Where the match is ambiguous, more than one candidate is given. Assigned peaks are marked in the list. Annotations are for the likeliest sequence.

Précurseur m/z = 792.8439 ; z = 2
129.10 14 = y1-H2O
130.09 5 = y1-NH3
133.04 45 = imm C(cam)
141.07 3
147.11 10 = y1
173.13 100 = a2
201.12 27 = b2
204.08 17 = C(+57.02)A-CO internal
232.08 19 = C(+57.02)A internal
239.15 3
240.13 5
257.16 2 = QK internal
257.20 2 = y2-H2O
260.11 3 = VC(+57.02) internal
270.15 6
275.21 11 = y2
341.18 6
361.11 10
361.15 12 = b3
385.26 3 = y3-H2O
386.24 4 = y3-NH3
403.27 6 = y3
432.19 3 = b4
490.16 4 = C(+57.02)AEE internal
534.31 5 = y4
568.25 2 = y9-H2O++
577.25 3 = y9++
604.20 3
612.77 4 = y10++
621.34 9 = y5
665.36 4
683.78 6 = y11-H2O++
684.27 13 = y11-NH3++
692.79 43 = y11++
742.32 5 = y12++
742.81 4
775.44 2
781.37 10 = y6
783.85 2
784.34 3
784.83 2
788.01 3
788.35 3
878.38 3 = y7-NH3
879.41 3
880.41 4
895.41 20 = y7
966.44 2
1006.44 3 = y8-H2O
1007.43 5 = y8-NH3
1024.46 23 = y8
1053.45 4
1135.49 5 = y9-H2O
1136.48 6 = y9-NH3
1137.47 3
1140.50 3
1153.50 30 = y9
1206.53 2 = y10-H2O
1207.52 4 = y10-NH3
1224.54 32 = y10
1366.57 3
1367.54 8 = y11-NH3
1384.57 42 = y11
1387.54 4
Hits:
1. TVC(+57.02)AEENC(+57.02)SMQKK: 0.99
Mods: carbamidomethylation on C3 and carbamidomethylation on C8; Elemental formula: C61H105N19O24S3; Calculated monoisotopic mass: 1583.6742 Da; Explained intensity: 87%; Bonds covered: 12 of 12; Protein match: NTR domain-containing protein (A0A8C4F0G1); Termini: one end was not made by the enzyme; Residues the ladder does not order: none

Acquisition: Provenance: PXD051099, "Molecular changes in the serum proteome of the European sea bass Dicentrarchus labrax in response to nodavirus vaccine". The sample was taken from Dicentrarchus labrax. Sample details: material: blood serum. The peptides result from digestion with trypsin. Instrument: Orbitrap Exploris 480.